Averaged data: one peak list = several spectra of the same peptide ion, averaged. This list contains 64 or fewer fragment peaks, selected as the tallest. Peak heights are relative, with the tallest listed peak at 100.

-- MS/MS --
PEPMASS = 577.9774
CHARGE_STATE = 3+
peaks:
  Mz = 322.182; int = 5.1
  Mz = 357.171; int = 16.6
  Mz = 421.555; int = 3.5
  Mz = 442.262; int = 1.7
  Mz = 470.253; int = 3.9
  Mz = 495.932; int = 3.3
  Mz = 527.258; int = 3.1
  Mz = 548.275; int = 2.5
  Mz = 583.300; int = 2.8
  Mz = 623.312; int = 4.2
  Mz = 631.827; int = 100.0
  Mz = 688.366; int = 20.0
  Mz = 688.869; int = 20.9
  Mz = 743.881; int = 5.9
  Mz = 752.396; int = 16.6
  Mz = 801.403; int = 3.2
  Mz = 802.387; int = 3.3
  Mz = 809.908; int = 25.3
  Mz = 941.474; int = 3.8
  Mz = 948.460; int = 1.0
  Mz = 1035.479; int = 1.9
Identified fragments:
631.827 → y10++
809.908 → y13++
688.869 → y11++ isotope
688.366 → y11++
752.396 → y12++
357.171 → b3+
743.881 → y12-NH3++
322.182 → y2+
623.312 → y10-NH3++
470.253 → b4+
583.300 → y9++
548.275 → y4+
1035.479 → y8-NH3+
442.262 → a4+
948.460 → y7-NH3+
Candidate: LDQLPLSNFRPEFR, 99%
PTMs: none
Share of listed intensity explained: 92%
Cleavages seen: 7 of 13

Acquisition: The analysed material came from Zea mays. Fragmentation mode: CID.